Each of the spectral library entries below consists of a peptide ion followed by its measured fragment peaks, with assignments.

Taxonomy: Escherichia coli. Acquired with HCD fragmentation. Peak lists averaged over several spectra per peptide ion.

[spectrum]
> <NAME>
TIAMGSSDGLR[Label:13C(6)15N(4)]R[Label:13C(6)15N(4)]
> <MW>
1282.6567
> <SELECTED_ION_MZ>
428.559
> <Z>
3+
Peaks
90.095 / 9
91.058 / 9
101.072 / 22
102.055 / 4
104.053 / 11 immonium M
110.072 / 24
120.081 / 14
120.095 / 11
122.085 / 3
122.098 / 3
127.087 / 43
129.103 / 12
136.076 / 4
137.104 / 2
137.117 / 7
142.123 / 12
143.118 / 13
145.061 / 4
149.045 / 3
155.082 / 3
155.127 / 2
157.134 / 3
167.056 / 21
167.093 / 2
167.104 / 4
167.117 / 3 y1-H2O
169.134 / 3
171.113 / 3
173.129 / 7
175.090 / 20
175.119 / 7
183.150 / 3
185.128 / 32 y1
187.145 / 100 a2
189.070 / 3
203.085 / 8
215.139 / 13 b2
225.043 / 3
260.107 / 2 int(AMG)
261.175 / 30 y4²⁺
272.172 / 4
333.213 / 3
337.224 / 2 int(GLR[Label:13C(6)15N(4)])
341.017 / 5
342.998 / 7
355.233 / 7
359.029 / 64
405.721 / 2 y7²⁺
434.232 / 9 y8²⁺
458.314 / 4
499.753 / 8 y9²⁺
503.320 / 11
521.344 / 5 y4
535.271 / 15 y10²⁺
618.347 / 4
683.337 / 4
701.347 / 4
705.380 / 5
786.413 / 2
792.415 / 4
804.426 / 5
831.422 / 4
849.435 / 15
903.426 / 3
P(correct): 0.99

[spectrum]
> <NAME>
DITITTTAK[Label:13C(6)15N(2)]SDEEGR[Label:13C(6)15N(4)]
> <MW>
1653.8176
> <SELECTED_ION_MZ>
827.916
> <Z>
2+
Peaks
90.095 / 74
101.071 / 66
102.055 / 28 immonium E
110.072 / 90
115.087 / 14
120.081 / 73
120.095 / 22
129.066 / 15
129.102 / 82
130.086 / 32
136.076 / 57
137.117 / 86
141.102 / 30
143.118 / 52
147.112 / 25
155.081 / 18
155.127 / 21
159.076 / 16
167.093 / 22
167.104 / 20
169.097 / 18
171.113 / 31
175.119 / 26
183.113 / 19
185.092 / 15
185.127 / 91 y1
185.165 / 46
186.087 / 13
187.144 / 29
194.129 / 24
197.129 / 20
201.123 / 100 a2
212.103 / 22
213.160 / 22
218.150 / 21
226.118 / 20
229.118 / 48 b2
230.113 / 15
240.097 / 13
240.134 / 14
242.149 / 22 y2
247.107 / 13
252.180 / 37
283.139 / 14
298.211 / 21
300.155 / 14
312.155 / 34 b3-H2O
325.186 / 14
330.166 / 20 b3
427.254 / 13
500.233 / 23 y4
524.270 / 34
659.352 / 14
702.292 / 20 y6
793.767 / 20
811.345 / 28
838.399 / 15 y7
909.432 / 19 y8
974.407 / 24
998.494 / 13
1089.541 / 15
1111.538 / 20 y10
1134.074 / 19
1212.579 / 22 y11
P(correct): 0.99